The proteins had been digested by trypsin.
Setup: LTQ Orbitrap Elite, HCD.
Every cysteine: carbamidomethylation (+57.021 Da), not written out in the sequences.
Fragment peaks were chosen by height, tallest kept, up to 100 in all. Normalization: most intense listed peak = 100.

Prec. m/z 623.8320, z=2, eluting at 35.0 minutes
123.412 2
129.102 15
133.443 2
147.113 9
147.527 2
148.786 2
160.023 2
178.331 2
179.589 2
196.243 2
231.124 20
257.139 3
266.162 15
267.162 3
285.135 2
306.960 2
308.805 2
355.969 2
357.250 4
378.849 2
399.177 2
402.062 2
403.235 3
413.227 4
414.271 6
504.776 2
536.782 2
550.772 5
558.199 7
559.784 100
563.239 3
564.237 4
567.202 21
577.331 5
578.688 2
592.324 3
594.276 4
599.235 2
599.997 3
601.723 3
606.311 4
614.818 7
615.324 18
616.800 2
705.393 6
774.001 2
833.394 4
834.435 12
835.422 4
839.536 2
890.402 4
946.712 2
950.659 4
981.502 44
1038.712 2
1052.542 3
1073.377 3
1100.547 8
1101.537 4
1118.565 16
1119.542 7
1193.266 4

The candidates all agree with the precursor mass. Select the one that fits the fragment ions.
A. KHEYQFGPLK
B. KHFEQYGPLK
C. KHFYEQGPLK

B, that is, KHFEQYGPLK. Matched fragment ions of the b and y series: 11 for A, 15 for B and 13 for C.

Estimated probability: 0.99
Fragment matches: y1 147.11, y3 357.25, y4 414.27, y5 577.33, y6 705.39, y7 834.44, y8 981.50, y9 1118.57, y9 2+ 559.78, b2 266.16, b3 413.23, b6 833.39, b7 890.40, b9 1100.55, b9 2+ 550.77, y1-H2O 129.10, y9-NH3 1101.54, parent-H2O 2+ 614.82, parent-NH3 2+ 615.32, internal HF-CO 257.14, internal HF 285.14